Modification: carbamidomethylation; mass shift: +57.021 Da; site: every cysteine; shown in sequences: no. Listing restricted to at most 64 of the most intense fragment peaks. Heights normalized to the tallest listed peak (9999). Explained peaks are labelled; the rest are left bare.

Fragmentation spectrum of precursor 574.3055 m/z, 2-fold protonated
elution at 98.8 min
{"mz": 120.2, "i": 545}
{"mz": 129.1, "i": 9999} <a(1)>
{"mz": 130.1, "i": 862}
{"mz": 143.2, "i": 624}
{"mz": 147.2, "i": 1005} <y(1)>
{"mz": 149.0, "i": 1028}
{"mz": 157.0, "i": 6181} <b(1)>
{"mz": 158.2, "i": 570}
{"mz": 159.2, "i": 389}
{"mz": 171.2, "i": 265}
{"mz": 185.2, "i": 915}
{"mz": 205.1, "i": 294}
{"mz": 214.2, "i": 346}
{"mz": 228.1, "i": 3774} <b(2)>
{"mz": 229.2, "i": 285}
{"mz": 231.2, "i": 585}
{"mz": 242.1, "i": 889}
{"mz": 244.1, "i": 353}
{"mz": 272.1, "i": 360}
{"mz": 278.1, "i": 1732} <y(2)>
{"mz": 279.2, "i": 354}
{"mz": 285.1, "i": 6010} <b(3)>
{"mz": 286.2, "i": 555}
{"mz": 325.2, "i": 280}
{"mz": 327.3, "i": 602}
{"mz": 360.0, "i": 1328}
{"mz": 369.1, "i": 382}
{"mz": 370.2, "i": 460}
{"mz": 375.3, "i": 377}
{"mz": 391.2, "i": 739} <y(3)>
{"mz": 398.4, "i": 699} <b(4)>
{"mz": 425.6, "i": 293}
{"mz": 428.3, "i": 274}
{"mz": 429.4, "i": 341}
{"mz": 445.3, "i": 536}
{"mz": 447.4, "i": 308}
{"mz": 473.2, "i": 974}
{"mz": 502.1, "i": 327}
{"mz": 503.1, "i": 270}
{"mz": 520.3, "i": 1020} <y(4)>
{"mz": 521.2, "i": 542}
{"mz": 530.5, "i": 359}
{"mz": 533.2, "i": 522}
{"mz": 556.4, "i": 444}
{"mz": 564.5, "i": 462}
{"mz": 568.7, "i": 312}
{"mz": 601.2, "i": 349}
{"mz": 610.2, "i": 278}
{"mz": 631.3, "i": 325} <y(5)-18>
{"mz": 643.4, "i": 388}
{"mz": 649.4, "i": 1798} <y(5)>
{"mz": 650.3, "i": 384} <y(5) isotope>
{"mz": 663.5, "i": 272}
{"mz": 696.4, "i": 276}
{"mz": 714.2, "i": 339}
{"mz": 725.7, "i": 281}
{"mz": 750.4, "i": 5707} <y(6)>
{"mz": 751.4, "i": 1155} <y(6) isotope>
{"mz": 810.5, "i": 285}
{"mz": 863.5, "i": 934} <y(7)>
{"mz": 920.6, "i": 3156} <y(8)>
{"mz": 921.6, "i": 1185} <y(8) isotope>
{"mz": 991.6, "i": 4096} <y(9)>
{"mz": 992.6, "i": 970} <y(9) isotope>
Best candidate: [+43.0058]-IAGITEEIMK (prob. 0.90)
Mods: carbamylation on the N-terminus; Elemental formula: C49H86N12O17S; Precursor mass error: +0.9 ppm; Bond coverage: 9 of 9; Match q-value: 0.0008

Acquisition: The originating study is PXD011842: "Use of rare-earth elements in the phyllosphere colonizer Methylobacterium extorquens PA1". The sample was prepared from Methylorubrum extorquens PA1. Experimental condition: strain: PA1; material: bacterial cells; setting: in planta (Arabidopsis thaliana phyllosphere). The peptides result from digestion with trypsin. Fragmentation: HCD; instrument: Orbitrap Fusion. Expect fragment mass errors of up to 0.5 m/z.